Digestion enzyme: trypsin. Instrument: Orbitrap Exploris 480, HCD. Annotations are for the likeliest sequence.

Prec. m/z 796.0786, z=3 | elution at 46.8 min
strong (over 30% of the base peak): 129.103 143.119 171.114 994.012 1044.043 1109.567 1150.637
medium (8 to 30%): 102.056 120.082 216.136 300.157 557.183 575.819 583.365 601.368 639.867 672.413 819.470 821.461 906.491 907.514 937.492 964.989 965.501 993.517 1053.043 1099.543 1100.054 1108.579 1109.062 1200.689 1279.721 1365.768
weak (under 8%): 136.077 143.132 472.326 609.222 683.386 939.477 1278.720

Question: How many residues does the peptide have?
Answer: The peptide has 22 residues.

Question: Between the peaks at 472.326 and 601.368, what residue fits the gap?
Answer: Gap: 129.042 | Match: glutamate (E) | Residue mass: 129.043

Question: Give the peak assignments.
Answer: 472.326 [y4]; 601.368 [y5 +E]; 672.413 [y6 +A]; 819.470 [y7 +F]; 906.491 [y8 +S]; 1150.637 [y10 +PF]; 575.819 [y10++]; 1278.720 [y11 +K]; 639.867 [y11++]; 1365.768 [y12 +S]; 683.386 [y12++]; 821.461 [y14++ +YL]; 964.989 [y17++ +GDD]; 993.517 [y18++ +G]; 1044.043 [y19++ +T]; 171.114 [b2 +GL]; 300.157 [b3 +E]; 583.365 [y5-H2O]; 1099.543 [y20-H2O++]; 1100.054 [y20-NH3++]; 143.119 [a2]; 216.136 [internal SK]; 102.056 [E immonium]; 120.082 [F immonium]; 136.077 [Y immonium]; 994.012 [y18++ isotope]; 1279.721 [y11 isotope]

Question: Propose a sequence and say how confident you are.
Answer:
1) GLETGGDDYLSKPFSFAELLAR [near certain]

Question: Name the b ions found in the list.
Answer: b2 and b3.

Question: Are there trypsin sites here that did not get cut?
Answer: Missed sites: 0.

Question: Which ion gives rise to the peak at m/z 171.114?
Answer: The ion b2 accounts for m/z 171.114: the first 2 residues (GL), charge 1+.